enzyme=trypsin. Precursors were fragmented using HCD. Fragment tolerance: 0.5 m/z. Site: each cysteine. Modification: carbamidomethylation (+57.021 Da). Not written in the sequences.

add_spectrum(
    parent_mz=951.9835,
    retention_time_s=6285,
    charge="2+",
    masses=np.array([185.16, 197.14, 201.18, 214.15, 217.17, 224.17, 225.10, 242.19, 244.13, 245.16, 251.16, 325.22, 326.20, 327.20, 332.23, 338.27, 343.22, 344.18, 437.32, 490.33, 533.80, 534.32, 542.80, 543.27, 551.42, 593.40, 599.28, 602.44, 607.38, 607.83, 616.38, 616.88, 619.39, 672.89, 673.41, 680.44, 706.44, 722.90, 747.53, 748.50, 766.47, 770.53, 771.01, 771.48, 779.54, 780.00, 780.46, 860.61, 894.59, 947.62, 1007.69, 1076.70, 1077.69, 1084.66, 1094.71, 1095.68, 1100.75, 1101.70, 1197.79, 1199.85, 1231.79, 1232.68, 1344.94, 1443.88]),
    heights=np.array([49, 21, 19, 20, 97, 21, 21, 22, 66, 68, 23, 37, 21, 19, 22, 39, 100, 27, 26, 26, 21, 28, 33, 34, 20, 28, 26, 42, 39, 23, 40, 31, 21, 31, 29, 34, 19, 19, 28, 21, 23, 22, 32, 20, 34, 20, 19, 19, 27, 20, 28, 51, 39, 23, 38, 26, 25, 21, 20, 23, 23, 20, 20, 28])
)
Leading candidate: FPSGTFEQISHLVNEVV (confidence 0.98)
PTMs: none
Chemical formula: C87H131N21O27
Calculated mass: 1901.9523 Da
Mass error: +0.1 ppm
Intensity explained: 34%
Cleavages seen: 11 of 16
Termini: one end was not made by the enzyme
Order taken from the database: F1-P2, G4-T5, F6-E7, E15-V17
Ion assignments: 217.17 (y2 or a2) | 245.16 (b2) | 332.23 (b3) | 490.33 (b5) | 616.38 (b11++) | 619.39 (b6-H2O) | 672.89 (b12++ or y6) | 766.47 (b7) | 779.54 (b14++) | 894.59 (b8) | 1007.69 (b9) | 1076.70 (b10-H2O) | 1077.69 (b10-H2O 13C) | 1094.71 (b10) | 1095.68 (b10 13C) | 1231.79 (b11) | 1232.68 (b11 13C) | 1344.94 (b12) | 1443.88 (b13)